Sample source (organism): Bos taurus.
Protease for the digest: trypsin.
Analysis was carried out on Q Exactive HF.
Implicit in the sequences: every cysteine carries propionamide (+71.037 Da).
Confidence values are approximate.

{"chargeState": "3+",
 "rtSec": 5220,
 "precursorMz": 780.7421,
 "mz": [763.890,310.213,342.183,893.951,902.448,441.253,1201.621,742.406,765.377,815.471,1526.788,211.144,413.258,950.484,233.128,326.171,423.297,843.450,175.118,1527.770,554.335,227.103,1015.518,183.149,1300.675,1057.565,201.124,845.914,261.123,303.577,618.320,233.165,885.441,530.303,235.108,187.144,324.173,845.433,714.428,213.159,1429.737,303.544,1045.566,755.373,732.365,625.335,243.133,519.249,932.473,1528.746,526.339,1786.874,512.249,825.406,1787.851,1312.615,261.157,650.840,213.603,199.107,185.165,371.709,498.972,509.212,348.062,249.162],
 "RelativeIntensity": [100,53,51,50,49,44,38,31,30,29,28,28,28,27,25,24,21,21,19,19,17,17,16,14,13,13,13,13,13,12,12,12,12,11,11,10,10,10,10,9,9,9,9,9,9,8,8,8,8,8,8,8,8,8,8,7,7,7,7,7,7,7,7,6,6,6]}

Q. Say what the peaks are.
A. y1 = 175.118 | y4 = 519.249 | y5 = 618.320 | y6 = 765.377 | y7 = 902.448 | y8 = 1015.518 | y9 = 1201.621 | y10 = 1300.675 | y10++ = 650.840 | y11 = 1429.737 | y12 = 1526.788 | y12++ = 763.890 | y13++ = 845.433 | y14 = 1786.874 | y14++ = 893.951 | y15++ = 950.484 | b3 = 342.183 | b4 = 441.253 | b5 = 554.335 | y12-NH3++ = 755.373 | y14-NH3++ = 885.441 | b3-H2O = 324.173 | a4 = 413.258 | a5 = 526.339 | int PL-CO = 183.149 | int LV-CO = 185.165 | int PE-CO = 199.107 | int VT = 201.124 | int PL = 211.144 | int LV = 213.159 | int PE = 227.103 | int PY-CO = 233.128 | int PY = 261.123 | int PLV = 310.213 | int PEV = 326.171 | int PLVI = 423.297 | int PEVW = 512.249 | int PEVWI = 625.335

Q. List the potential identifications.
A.
* MPLVIPYPEVWIHFVTNER	firm

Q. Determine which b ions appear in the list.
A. b3, b4 and b5.

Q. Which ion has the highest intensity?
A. At m/z 763.890 the ion is y12++, which denotes the last 12 residues (PEVWIHFVTNER), charge 2+.

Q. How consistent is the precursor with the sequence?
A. A theoretical m/z of 780.7452 puts the error at -3.9 ppm.